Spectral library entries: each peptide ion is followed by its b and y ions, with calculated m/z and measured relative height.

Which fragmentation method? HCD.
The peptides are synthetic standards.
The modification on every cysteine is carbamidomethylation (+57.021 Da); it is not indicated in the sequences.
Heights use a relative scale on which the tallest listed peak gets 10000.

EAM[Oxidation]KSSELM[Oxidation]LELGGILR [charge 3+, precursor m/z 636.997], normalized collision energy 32
175.119:1300 y1
201.087:300 b2
288.203:500 y2
314.711:200 y6^2
348.122:300 b3
390.166:800 b7^2
401.287:300 y3
446.708:600 b8^2
458.309:1600 y4
509.292:200 y9^2
515.330:10000 y5
520.225:1600 b9^2
563.249:200 b5
576.767:400 b10^2
628.414:8599 y6
641.289:200 b11^2
757.457:4900 y7
779.324:800 b7
781.435:200 y14^2
811.394:100 b15^2
854.952:200 y15^2
870.541:3701 y8
892.408:900 b8
1017.576:300 y9
1039.443:600 b9
1152.527:100 b10
1281.570:200 b11

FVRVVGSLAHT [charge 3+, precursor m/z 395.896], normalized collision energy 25
120.066:500 y1
202.126:600 b3^2
221.126:900 y4^2
247.144:900 b2
251.660:2800 b4^2
257.124:3501 y2
264.642:1200 y5^2
293.153:400 y6^2
301.195:1600 b5^2
328.162:3899 y3
329.705:500 b6^2
342.687:400 y7^2
373.221:300 b7^2
403.245:1899 b3
429.763:200 b8^2
441.246:3000 y4
470.272:9102 y9^2
502.314:8501 b4
519.806:10000 y10^2
528.278:2400 y5
533.811:200 b10^2
585.299:9902 y6
601.382:2300 b5
658.404:2500 b6
684.367:500 y7
745.436:1700 b7
858.520:300 b8
929.557:400 b9

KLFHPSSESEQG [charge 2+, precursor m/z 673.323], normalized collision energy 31
204.098:4399 y2
389.255:1000 b3
463.740:900 b8^2
507.256:1600 b9^2
526.314:10000 b4
571.777:4199 b10^2
635.807:2700 b11^2
820.332:2800 y8
926.473:2900 b8
957.391:900 y9
1013.505:2500 b9
1142.548:6802 b10

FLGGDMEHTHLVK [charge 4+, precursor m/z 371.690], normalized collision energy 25
147.113:4600 y1
246.181:2600 y2
261.160:2200 b2
299.190:400 y5^2
332.176:1100 y8^3
359.265:1500 y3
367.719:3899 y6^2
370.518:1801 y9^3
389.526:5698 y10^3
408.533:2900 y11^3
432.240:3201 y7^2
446.227:400 y12^3
496.324:1400 y4
497.761:7900 y8^2
555.274:7798 y9^2
583.785:4399 y10^2
597.372:2500 y5
612.296:10000 y11^2
734.431:2000 y6
863.473:1500 y7